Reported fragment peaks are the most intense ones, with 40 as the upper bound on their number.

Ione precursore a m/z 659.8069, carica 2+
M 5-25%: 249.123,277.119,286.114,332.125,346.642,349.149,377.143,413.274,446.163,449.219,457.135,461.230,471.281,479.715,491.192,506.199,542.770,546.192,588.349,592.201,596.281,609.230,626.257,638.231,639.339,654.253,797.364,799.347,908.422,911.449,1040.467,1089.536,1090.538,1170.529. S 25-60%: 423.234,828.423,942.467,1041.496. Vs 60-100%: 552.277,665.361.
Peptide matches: {"(cam)-GDFNYLEEFK": "about even"}
Precursor neutral mass: 1317.599 Da
Peak annotations:
| m/z | ion |
|---|---|
| 423.234 | y_3 |
| 552.277 | y_4 |
| 665.361 | y_5 |
| 828.423 | y_6 |
| 942.467 | y_7 |
| 1089.536 | y_8 |
| 377.143 | b_3 |
| 491.192 | b_4 |
| 654.253 | b_5 |
| 349.149 | a_3 |
| 277.119 | int EF |

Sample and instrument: The specimen is from Homo sapiens. Sample details: strain: FreeStyle 293-F; material: cells; treatment: glucagon (1-29); dose: 1 µM; time: 10 min. Protein cleavage by trypsin.